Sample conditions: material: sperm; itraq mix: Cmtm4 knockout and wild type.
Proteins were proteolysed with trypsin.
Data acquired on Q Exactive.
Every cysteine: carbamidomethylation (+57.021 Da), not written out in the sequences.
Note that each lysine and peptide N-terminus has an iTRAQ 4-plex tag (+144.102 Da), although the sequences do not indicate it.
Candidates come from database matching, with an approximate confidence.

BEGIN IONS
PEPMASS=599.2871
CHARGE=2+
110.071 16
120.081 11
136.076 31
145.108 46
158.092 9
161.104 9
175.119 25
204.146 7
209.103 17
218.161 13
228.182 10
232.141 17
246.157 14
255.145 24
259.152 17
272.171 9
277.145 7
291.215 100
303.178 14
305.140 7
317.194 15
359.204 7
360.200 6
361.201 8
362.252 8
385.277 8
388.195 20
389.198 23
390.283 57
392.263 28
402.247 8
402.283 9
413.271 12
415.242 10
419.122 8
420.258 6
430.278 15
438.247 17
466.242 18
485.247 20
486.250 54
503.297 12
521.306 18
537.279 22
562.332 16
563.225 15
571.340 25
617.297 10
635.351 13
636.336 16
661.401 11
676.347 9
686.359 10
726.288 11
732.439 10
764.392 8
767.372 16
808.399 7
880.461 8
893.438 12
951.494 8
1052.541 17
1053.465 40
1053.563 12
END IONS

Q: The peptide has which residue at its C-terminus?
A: Arginine (R)

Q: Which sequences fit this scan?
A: CEEYLSPR
Confidence in the match: high, 99%
Alternatives: -

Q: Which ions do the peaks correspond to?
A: 175.119 y1, 272.171 y2, 359.204 y3, 635.351 y5, 764.392 y6, 893.438 y7, 305.140 b1, 563.225 b3, 726.288 b4, 158.092 y1-NH3, 255.145 y2-NH3, 277.145 a1, 136.076 imm(Y), 145.108 intact tag

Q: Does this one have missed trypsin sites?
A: Zero.

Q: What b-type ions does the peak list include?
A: b1, b3 and b4.